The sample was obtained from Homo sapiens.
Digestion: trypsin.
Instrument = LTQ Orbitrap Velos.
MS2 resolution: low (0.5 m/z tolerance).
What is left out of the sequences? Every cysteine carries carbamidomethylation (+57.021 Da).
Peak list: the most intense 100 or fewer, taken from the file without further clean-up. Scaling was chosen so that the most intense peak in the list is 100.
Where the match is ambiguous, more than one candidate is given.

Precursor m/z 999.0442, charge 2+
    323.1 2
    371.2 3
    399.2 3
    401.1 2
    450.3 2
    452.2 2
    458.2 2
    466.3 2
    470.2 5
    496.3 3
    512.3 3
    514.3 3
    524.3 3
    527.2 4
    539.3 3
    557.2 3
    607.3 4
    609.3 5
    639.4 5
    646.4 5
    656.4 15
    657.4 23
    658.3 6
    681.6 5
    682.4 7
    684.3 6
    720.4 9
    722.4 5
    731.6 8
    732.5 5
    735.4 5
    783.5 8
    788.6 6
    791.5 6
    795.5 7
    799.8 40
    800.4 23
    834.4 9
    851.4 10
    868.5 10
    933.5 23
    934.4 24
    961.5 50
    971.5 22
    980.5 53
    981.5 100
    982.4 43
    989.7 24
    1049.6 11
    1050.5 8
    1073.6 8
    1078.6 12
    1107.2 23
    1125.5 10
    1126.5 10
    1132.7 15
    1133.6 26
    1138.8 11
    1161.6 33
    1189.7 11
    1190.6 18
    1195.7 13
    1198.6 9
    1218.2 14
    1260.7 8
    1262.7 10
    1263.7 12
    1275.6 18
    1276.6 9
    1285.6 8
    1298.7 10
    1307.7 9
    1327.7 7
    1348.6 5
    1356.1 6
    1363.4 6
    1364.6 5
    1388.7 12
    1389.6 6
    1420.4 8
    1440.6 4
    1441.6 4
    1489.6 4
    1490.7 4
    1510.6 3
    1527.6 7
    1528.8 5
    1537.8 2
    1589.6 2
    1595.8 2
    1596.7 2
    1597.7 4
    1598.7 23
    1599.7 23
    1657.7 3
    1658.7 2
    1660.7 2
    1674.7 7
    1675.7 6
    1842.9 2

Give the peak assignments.
m/z 323.1: y3+
m/z 371.2: a4+
m/z 399.2: b4+
m/z 452.2: y4-H2O+
m/z 470.2: y4+
m/z 496.3: b5+
m/z 539.3: y5-H2O+
m/z 557.2: y5+
m/z 609.3: b6+
m/z 720.4: y6+
m/z 722.4: b7+
m/z 799.8: y14++
m/z 834.4: y7+
m/z 933.5: b9-H2O+
m/z 934.4: b9-NH3+
m/z 961.5: y17-H2O++
m/z 1260.7: b12-NH3+
m/z 1275.6: y11+
m/z 1276.6: y11+ iso1
m/z 1388.7: y12+
m/z 1389.6: y12+ iso1
m/z 1440.6: b13+
m/z 1441.6: b13+ iso1
m/z 1527.6: b14+
m/z 1528.8: b14+ iso1
m/z 1598.7: y14+
m/z 1599.7: y14+ iso1
m/z 1657.7: b15-NH3+
m/z 1658.7: b15-NH3+ iso1
m/z 1674.7: b15+
m/z 1675.7: b15+ iso1
m/z 1842.9: b17+

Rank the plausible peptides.
GLDIPLLDNVINYSFPAK(+8) (prob. 98%)